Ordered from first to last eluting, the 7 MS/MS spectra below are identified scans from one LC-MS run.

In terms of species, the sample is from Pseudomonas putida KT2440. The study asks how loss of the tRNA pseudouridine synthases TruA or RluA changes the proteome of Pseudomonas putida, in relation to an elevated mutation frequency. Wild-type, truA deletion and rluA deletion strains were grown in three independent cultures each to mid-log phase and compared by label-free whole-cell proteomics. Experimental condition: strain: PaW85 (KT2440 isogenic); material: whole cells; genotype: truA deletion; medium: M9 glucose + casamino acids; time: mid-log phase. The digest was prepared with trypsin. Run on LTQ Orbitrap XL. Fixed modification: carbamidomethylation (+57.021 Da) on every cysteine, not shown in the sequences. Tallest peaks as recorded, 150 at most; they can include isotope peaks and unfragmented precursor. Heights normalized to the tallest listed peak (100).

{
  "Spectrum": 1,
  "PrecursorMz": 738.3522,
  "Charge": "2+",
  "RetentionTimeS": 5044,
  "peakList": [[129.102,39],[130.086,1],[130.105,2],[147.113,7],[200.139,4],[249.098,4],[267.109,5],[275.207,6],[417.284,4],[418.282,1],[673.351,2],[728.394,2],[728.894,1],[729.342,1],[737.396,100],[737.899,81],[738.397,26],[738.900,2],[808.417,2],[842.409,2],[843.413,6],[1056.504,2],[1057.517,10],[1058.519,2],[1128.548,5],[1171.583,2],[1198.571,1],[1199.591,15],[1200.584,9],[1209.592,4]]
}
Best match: EHCQITGFVQEK [0.90]
PTMs: only the fixed ones; Bonds covered: 3 of 11
Interpreted peaks: [(147.113, "y1"), (808.417, "y7"), (1209.592, "y10"), (267.109, "b2"), (129.102, "y1-18"), (130.086, "y1-17"), (249.098, "b2-18"), (729.342, "p-18^2"), (130.105, "y1-18 M+1")]

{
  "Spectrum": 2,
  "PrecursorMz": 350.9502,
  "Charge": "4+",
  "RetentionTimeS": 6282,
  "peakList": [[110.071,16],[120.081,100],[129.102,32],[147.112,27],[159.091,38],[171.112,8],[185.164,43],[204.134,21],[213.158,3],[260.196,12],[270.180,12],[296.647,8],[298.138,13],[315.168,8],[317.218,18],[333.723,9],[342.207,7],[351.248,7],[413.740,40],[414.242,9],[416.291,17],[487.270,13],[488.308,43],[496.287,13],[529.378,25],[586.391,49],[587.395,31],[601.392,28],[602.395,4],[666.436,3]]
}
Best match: KADLFCHLLRK [0.99]
PTMs: only the fixed ones; Bonds covered: 7 of 10
Interpreted peaks: [(147.112, "y1"), (416.291, "y3"), (529.378, "y4"), (666.436, "y5"), (333.723, "y5^2"), (413.740, "y6^2"), (487.270, "y7^2"), (315.168, "b3"), (129.102, "y1-18"), (298.138, "b3-17"), (110.071, "imm H"), (120.081, "imm F"), (414.242, "y6^2 M+1")]

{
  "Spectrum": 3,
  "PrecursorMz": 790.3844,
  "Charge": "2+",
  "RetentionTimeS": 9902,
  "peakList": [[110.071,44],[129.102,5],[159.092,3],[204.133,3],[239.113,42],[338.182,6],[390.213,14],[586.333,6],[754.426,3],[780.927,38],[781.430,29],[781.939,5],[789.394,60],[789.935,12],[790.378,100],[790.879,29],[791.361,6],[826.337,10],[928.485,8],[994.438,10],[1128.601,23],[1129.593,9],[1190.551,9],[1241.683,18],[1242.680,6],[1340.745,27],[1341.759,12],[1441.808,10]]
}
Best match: (pyro)-QRDDAAWPAPVWGK [0.90]
PTMs: cyclisation to pyroglutamate on the N-terminus; Bonds covered: 4 of 13
Interpreted peaks: [(204.133, "y2"), (390.213, "y3"), (586.333, "y5"), (754.426, "y7"), (826.337, "b7"), (994.438, "b9"), (1190.551, "b11"), (129.102, "y1-18"), (790.378, "p^2"), (159.092, "imm W"), (790.879, "p^2 M+1")]
Looks chimeric with: HTVISLTYIYGVGR, 2+, precursor 789.94. Ions: b2 239.113, b3 338.182, y8 928.485, y10 1128.601, y11 1241.683, y12 1340.745, y13 1441.808

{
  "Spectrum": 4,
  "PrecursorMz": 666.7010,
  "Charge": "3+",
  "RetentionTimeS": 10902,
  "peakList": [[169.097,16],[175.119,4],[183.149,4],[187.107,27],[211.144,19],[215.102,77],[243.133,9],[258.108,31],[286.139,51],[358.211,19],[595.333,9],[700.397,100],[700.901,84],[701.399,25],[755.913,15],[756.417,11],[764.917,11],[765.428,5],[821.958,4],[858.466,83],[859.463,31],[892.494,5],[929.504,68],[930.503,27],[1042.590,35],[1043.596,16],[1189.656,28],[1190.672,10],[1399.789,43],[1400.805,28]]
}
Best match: VDAALEPLFIAPSKELER [0.99]
PTMs: none; Bonds covered: 9 of 17
Interpreted peaks: [(175.119, "y1"), (858.466, "y7"), (929.504, "y8"), (1042.590, "y9"), (1189.656, "y10"), (595.333, "y10^2"), (1399.789, "y12"), (700.397, "y12^2"), (764.917, "y13^2"), (892.494, "y16^2"), (215.102, "b2"), (286.139, "b3"), (755.913, "y13-18^2"), (187.107, "a2"), (169.097, "internal AP"), (183.149, "internal PL-28"), (211.144, "internal PL"), (243.133, "internal LE"), (258.108, "internal DAA"), (358.211, "internal PLF"), (700.901, "y12^2 M+1"), (701.399, "y12^2 M+2"), (756.417, "y13-18^2 M+1"), (859.463, "y7 M+1"), (930.503, "y8 M+1"), (1043.596, "y9 M+1")]

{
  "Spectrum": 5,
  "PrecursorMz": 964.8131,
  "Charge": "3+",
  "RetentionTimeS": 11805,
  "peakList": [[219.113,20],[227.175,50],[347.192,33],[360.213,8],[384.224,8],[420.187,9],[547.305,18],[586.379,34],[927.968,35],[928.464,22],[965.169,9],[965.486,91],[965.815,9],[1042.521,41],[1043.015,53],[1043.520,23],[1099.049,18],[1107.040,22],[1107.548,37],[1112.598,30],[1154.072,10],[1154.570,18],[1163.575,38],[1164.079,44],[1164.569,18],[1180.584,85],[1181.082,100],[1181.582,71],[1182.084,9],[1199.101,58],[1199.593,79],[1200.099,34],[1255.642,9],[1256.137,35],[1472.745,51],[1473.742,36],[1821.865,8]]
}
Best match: FANSLFETQWNQNSISHVEITVAEK [0.90]
PTMs: none; Bonds covered: 9 of 24
Interpreted peaks: [(347.192, "y3"), (547.305, "y5"), (1112.598, "y10"), (927.968, "y16^2"), (1042.521, "y18^2"), (1107.040, "y19^2"), (1180.584, "y20^2"), (219.113, "b2"), (420.187, "b4"), (928.464, "y16^2 M+1"), (1043.015, "y18^2 M+1"), (1043.520, "y18^2 M+2"), (1107.548, "y19^2 M+1"), (1181.082, "y20^2 M+1"), (1181.582, "y20^2 M+2"), (1182.084, "y20^2 M+3")]

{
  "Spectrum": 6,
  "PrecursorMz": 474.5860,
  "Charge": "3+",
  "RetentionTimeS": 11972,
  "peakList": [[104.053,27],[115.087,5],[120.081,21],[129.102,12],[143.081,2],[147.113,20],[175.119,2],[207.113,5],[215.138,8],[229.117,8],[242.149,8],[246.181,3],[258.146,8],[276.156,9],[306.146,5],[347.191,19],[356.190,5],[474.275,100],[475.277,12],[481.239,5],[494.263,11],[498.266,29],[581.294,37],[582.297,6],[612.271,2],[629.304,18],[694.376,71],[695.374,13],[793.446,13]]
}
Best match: AALQNMVLSFAEK [0.99]
PTMs: none; Bonds covered: 9 of 12
Interpreted peaks: [(147.113, "y1"), (276.156, "y2"), (347.191, "y3"), (494.263, "y4"), (581.294, "y5"), (694.376, "y6"), (793.446, "y7"), (143.081, "b2"), (498.266, "b5"), (629.304, "b6"), (129.102, "y1-18"), (258.146, "y2-18"), (481.239, "b5-17"), (115.087, "a2"), (242.149, "internal LQ"), (306.146, "internal SFA"), (356.190, "internal LQN"), (104.053, "imm M"), (120.081, "imm F"), (582.297, "y5 M+1"), (695.374, "y6 M+1")]

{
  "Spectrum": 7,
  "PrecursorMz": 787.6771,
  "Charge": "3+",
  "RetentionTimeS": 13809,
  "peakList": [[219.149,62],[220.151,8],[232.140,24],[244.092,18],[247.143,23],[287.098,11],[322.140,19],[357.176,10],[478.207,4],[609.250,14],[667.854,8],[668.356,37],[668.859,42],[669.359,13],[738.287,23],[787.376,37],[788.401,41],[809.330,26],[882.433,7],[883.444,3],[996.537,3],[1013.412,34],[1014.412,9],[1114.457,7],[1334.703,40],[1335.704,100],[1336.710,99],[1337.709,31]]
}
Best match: DNGVNAVEVADYTGFAEMMDGR [0.90]
PTMs: none; Bonds covered: 8 of 21
Interpreted peaks: [(232.140, "y2"), (478.207, "y4"), (609.250, "y5"), (738.287, "y6"), (809.330, "y7"), (1013.412, "y9"), (1114.457, "y10"), (287.098, "b3"), (322.140, "internal YTG"), (1014.412, "y9 M+1")]